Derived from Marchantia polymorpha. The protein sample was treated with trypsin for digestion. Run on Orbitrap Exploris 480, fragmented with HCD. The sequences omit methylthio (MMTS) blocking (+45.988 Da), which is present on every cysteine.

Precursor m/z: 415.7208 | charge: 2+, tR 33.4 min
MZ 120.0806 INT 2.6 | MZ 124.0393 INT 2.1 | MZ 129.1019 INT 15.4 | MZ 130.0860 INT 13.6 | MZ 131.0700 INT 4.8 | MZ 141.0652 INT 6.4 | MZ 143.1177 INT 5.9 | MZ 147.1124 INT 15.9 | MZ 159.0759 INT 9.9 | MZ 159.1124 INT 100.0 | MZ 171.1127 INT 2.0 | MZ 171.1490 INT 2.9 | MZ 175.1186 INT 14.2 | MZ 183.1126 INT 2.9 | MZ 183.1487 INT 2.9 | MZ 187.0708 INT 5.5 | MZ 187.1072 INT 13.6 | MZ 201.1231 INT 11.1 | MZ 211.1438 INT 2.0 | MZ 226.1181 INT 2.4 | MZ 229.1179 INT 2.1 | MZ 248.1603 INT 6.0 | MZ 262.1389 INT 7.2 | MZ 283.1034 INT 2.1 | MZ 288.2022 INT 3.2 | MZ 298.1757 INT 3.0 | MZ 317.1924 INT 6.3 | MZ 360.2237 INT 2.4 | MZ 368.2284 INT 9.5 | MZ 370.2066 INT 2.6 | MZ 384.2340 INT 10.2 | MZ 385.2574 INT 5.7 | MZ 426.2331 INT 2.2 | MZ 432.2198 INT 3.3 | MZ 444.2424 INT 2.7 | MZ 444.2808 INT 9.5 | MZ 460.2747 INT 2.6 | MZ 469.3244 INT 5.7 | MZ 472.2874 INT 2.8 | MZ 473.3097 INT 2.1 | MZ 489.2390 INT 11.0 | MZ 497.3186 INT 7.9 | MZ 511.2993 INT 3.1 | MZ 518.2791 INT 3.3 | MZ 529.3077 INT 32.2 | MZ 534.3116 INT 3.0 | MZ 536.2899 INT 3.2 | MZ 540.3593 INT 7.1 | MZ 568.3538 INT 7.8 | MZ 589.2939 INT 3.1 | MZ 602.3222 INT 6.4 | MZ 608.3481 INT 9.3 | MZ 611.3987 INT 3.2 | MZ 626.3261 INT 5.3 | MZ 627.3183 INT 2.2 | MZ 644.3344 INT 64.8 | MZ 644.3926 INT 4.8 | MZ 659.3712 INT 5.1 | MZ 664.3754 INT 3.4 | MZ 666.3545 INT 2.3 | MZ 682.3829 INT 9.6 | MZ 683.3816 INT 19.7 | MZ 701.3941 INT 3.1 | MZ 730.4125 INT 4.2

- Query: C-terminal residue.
  Arginine, i.e. R.

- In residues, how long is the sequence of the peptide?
  A total of 8 residues.

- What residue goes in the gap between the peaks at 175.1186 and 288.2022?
  The distance between the peaks is 113.0836, which fits the residue mass of leucine or isoleucine (L/I), 113.0841.

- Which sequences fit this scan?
  SVDGSPLR
Match confidence: 0.99
Lower-ranked matches: none in contention

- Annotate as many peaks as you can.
  159.1124 is a(2); 644.3344 is y(6); 529.3077 is y(5); 175.1186 is y(1); 187.1072 is b(2); 368.2284 is y(3)-NH3; 385.2574 is y(3); 626.3261 is y(6)-H2O; 288.2022 is y(2); 511.2993 is y(5)-H2O; 298.1757 is internal SPL; 183.1487 is internal PL-CO; 472.2874 is y(4); 211.1438 is internal PL

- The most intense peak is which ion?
  The peak at m/z 159.1124 is assigned to a(2), which represents the first 2 residues (SV), charge 1+, minus CO.

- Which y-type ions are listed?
  y1, y2, y3, y4, y5 and y6.

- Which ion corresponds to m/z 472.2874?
  At m/z 472.2874: y(4), corresponding to the last 4 residues (SPLR), charge 1+.

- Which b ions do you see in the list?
  b2.